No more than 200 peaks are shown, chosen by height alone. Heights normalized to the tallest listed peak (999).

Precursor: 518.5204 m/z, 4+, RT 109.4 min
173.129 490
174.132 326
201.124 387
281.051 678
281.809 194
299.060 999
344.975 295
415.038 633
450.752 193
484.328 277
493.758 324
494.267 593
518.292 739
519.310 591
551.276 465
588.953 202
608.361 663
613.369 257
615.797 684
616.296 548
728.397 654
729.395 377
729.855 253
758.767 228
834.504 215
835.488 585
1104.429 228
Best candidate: RLTLEDLEDSWDRGIPR (prob. 90%)
Mods: none | Formula: C89H143N27O30 | Calculated monoisotopic mass: 2070.0494 Da | Precursor mass error: +1.5 ppm | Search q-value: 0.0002 | Species: Mus musculus | Order taken from the database: R1-L4, S10-R17
Peaks accounted for: 484.328 b4 | 493.758 y8++ | 551.276 y9++ | 613.369 b5 | 615.797 y10++ | 616.296 y10++ isotope | 728.397 b6 | 729.395 b6 isotope | 729.855 y12++

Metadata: Sampled organism(s): Mus musculus. The digest was prepared with trypsin. Spectra from Orbitrap Exploris 480, fragmentation method HCD.